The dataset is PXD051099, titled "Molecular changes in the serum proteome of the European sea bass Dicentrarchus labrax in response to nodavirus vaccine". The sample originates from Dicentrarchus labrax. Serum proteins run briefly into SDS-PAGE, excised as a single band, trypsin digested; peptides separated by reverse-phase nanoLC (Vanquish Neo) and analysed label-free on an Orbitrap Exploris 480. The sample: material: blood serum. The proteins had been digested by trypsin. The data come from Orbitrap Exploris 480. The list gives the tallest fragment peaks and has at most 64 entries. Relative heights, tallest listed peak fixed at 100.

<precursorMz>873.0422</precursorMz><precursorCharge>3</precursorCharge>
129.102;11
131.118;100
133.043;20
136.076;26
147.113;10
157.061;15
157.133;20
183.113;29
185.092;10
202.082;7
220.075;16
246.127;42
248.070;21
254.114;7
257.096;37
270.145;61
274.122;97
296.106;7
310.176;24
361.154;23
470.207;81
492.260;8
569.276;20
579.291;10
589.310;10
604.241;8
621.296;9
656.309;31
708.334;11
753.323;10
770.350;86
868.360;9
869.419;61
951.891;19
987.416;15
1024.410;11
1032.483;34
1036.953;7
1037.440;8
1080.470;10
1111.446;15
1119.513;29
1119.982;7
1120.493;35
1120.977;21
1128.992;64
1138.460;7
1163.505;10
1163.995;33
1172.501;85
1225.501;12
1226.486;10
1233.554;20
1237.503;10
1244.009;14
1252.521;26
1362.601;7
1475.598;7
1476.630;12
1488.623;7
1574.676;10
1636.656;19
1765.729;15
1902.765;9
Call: IC[+57.0215]SPSVAHEC[+57.0215]NENSYVNSVC[+57.0215]YK (confidence 99%)
PTMs: carbamidomethylation on C2, carbamidomethylation on C10 and carbamidomethylation on C20; Elemental formula: C108H165N31O39S3; Precursor mass error: +0.2 ppm; Intensity explained: 69%; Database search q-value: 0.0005; Specificity: one end was not made by the enzyme
Explained peaks: 129.102 (y1-18), 133.043 (immonium C(cam)), 136.076 (immonium Y), 147.113 (y1), 185.092 (internal-SP), 202.082 (internal-NS), 220.075 (internal-C[+57.0215]S-28), 246.127 (a2), 248.070 (internal-C[+57.0215]S), 274.122 (b2), 310.176 (y2), 361.154 (b3), 470.207 (y3), 492.260 (internal-PSVAH), 569.276 (y4), 621.296 (internal-PSVAHE), 656.309 (y5), 753.323 (y6-17), 770.350 (y6), 869.419 (y7), 951.891 (y15(2+)), 987.416 (y16(2+)), 1032.483 (y8), 1036.953 (y17(2+)), 1080.470 (y18(2+)), 1119.513 (y9), 1119.982 (y19-18(2+)), 1128.992 (y19(2+)), 1163.505 (y20-18(2+)), 1163.995 (y20-17(2+)), 1172.501 (y20(2+)), 1233.554 (y10), 1237.503 (b11-18), 1244.009 (y21-17(2+)), 1252.521 (y21(2+)), 1362.601 (y11), 1476.630 (y12), 1636.656 (y13), 1765.729 (y14), 1902.765 (y15)